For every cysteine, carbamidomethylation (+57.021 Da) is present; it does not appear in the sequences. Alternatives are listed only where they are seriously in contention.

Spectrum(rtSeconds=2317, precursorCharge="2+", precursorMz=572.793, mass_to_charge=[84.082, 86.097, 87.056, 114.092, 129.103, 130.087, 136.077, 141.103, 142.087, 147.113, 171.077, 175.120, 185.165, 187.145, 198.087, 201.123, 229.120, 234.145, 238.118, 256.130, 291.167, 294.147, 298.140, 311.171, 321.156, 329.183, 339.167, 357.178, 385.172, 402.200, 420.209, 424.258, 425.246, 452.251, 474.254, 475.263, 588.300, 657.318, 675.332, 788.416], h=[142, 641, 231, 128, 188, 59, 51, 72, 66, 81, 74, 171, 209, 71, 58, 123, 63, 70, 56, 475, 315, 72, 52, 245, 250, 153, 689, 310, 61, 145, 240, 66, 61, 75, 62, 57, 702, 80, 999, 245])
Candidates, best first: {"[Formyl]-LNTLSPAEGSK": "90%"}
Modifications: formylation on the N-terminus
Molecular formula: C48H81N13O19
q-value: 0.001
Order taken from the database: P6-A7
Labelled peaks:
147.113: y1
234.145: y2
291.167: y3
420.209: y4
588.300: y6
675.332: y7
788.416: y8
142.087: b1
256.130: b2
357.178: b3
129.103: y1-H2O
130.087: y1-NH3
402.200: y4-H2O
657.318: y7-H2O
238.118: b2-H2O
339.167: b3-H2O
452.251: b4-H2O
114.092: a1
329.183: a3
201.123: internal LS
298.140: internal PAE
385.172: internal SPAE
84.082: Imm-K-NH3
86.097: Imm-L/I
87.056: Imm-N

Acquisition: For digestion, trypsin was used. Ion dissociation was performed by HCD.